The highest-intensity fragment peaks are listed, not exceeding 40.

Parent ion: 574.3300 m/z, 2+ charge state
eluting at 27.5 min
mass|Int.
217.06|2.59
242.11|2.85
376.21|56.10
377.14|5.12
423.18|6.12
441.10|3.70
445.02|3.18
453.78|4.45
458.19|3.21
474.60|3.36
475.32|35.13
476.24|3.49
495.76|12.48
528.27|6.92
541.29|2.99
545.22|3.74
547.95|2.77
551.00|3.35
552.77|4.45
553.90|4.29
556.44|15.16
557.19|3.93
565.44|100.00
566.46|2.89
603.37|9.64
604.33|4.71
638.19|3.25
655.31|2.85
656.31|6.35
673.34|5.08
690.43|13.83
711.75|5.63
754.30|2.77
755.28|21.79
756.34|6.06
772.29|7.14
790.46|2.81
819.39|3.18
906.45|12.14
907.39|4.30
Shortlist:
  QLSESQVK(tmt), very high
Molecular formula: C46[13C]4H87N12[15N]O17
Precursor mass error: +0.6 ppm
Bonds covered: 6 of 7
Source protein: Serine/threonine-protein phosphatase 2A catalytic subunit alpha isoform (PPP2CA, P67775)
Protein positions: 22-29
Organism: Homo sapiens
Neutral mass: 1146.645 Da
Order taken from the database: Q1-L2
Peaks accounted for: b(2) at 242.11, y(1) at 376.21, y(1) isotope at 377.14, b(4)-NH3 at 441.10, y(6)++ at 453.78, b(4) at 458.19, y(2) at 475.32, y(2) isotope at 476.24, b(5)-NH3 at 528.27, b(5) at 545.22, p-H2O++ at 565.44, y(3) at 603.37, y(3) isotope at 604.33, b(6)-H2O at 655.31, b(6)-NH3 at 656.31, y(4) at 690.43, b(7)-H2O at 754.30, b(7)-NH3 at 755.28, b(7)-NH3 isotope at 756.34, b(7) at 772.29, y(5) at 819.39, y(6) at 906.45, y(6) isotope at 907.39

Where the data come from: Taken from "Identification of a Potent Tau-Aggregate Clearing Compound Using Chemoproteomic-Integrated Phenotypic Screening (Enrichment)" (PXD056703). The sample was prepared from Homo sapiens. Sample details: strain: SH-SY5Y; material: cell lysate; extract: streptavidin enrichment of probe-labelled proteins. Enzyme used for proteolysis: trypsin. Instrument used: Orbitrap Fusion Lumos. Fragmentation used: CID. Expect fragment mass errors of up to 0.5 m/z.